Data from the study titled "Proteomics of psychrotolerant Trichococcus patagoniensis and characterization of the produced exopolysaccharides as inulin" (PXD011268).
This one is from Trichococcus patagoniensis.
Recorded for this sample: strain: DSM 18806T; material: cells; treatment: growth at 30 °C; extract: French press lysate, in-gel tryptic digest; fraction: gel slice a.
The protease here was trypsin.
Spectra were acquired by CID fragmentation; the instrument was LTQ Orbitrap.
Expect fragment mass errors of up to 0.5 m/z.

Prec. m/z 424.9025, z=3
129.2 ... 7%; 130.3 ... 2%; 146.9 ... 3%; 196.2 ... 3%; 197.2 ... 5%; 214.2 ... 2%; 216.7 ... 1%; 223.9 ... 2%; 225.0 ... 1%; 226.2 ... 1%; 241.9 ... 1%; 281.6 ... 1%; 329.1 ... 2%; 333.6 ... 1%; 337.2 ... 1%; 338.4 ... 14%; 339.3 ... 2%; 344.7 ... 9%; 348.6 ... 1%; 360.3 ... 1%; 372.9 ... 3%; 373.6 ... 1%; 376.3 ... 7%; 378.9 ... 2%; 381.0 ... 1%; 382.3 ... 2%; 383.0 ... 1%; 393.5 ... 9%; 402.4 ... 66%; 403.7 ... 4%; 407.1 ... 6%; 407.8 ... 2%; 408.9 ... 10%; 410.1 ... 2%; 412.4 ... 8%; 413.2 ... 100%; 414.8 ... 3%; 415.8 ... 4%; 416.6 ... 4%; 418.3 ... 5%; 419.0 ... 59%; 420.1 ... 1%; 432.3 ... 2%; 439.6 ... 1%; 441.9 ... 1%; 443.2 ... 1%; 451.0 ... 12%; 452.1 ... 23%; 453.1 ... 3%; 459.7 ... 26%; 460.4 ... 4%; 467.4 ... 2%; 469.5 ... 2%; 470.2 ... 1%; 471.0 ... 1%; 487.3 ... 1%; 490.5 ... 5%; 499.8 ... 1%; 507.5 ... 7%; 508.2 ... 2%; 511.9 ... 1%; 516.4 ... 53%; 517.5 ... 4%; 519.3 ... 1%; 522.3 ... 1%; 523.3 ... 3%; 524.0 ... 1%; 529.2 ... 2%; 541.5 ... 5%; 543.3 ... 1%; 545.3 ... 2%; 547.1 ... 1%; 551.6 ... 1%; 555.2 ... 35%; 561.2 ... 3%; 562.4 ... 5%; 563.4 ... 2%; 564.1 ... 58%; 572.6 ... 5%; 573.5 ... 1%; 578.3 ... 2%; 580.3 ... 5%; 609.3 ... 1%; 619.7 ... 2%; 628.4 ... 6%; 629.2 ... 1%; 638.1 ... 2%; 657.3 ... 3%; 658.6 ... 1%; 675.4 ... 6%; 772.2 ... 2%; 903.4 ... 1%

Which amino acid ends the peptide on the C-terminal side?
K = lysine.

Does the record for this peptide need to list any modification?
No.

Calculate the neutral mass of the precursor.
(m/z − 1.00728) × 3 = 1271.686 Da.

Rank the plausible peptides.
QILDKNEREK (99%)

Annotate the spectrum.
y1-H2O 129.2 | a2 214.2 | y5^2 338.4 | y8^3 344.7 | y6-H2O^2 393.5 | y6^2 402.4 | b7-H2O^2 412.4 | precursor-H2O^3 419.0 | y7-H2O^2 451.0 | b4-H2O 452.1 | y7^2 459.7 | y8^2 516.4 | b9-H2O^2 or b9-NH3^2 555.2 | y4 561.2 | b9^2 564.1 | b5-H2O 580.3 | y5 675.4

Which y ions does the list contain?
y4, y5, y6, y7 and y8.

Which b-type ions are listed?
b9.